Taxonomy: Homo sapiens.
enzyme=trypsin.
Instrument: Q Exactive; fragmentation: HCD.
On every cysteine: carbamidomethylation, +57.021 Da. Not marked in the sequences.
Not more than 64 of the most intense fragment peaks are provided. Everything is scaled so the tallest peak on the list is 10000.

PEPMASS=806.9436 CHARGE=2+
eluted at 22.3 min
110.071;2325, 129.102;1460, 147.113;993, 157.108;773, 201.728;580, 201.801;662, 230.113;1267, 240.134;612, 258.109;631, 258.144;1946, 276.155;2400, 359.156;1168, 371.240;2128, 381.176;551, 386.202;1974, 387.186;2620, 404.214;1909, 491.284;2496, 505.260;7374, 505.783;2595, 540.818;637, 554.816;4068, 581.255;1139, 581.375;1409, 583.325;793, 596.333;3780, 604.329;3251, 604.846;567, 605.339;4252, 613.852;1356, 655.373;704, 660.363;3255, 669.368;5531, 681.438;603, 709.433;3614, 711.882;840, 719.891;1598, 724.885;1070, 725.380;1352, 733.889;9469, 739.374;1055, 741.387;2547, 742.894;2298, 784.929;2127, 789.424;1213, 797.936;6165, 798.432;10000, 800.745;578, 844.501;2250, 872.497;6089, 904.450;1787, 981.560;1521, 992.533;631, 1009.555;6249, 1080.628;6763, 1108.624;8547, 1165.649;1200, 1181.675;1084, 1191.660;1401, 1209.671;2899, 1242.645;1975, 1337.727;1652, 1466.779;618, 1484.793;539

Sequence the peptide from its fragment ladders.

With m/z 806.9436 and charge 2+, the precursor has a neutral mass of 1611.873 Da.

y ions in order from the C-terminus, measured from water plus a proton (19.018):
y1 147.113: +128.095 = K
y2 276.155: +129.042 = E
y3 404.214: +128.059 = Q
y4 505.260: +101.046 = T
y5 604.329: +99.069 = V
y6 741.387: +137.058 = H
y7 904.450: +163.063 = Y
y ion 1242.645: +338.195 = a gap of unknown composition
Spacing between the final y ion and MH+: 370.23 = a gap of unknown composition

The b ladder begins at 1.007 (a proton) and is read from the N-terminus:
b ion 371.240: +370.233 = a gap of unknown composition
b ion 581.375: +210.135 = a mass that would fit L/I + P
b ion 709.433: +128.058 = Q
b ion 872.497: +163.064 = Y
b ion 1009.555: +137.058 = H
b ion 1108.624: +99.069 = V
b ion 1209.671: +101.047 = T
b ion 1337.727: +128.056 = Q
b ion 1466.779: +129.052 = E
End of the b ladder to MH+ - H2O: 128.09 = K

Result: <370.233><210.135>QYHVTQEK, incomplete where a mass is shown.

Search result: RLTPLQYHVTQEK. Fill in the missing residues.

- RLT: calculated 370.233, observed 370.233
- PL: calculated 210.137, observed 210.135
Peptide mass: 1611.873 Da (calculated).

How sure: 99%
Peaks accounted for:
147.113 y1
276.155 y2
404.214 y3
505.260 y4
604.329 y5
741.387 y6
904.450 y7
1242.645 y10
371.240 b3
581.375 b5
709.433 b6
872.497 b7
1009.555 b8
1108.624 b9
554.816 b9++
1209.671 b10
605.339 b10++
1337.727 b11
669.368 b11++
1466.779 b12
733.889 b12++
129.102 y1-H2O
258.144 y2-H2O
386.202 y3-H2O
387.186 y3-NH3
719.891 y12-H2O++
992.533 b8-NH3
1191.660 b10-H2O
596.333 b10-H2O++
660.363 b11-H2O++
724.885 b12-H2O++
725.380 b12-NH3++
681.438 a6
844.501 a7
981.560 a8
1080.628 a9
1181.675 a10
797.936 precursor-H2O++
798.432 precursor-NH3++
230.113 int TQ
258.109 int QE
359.156 int TQE
110.071 immonium H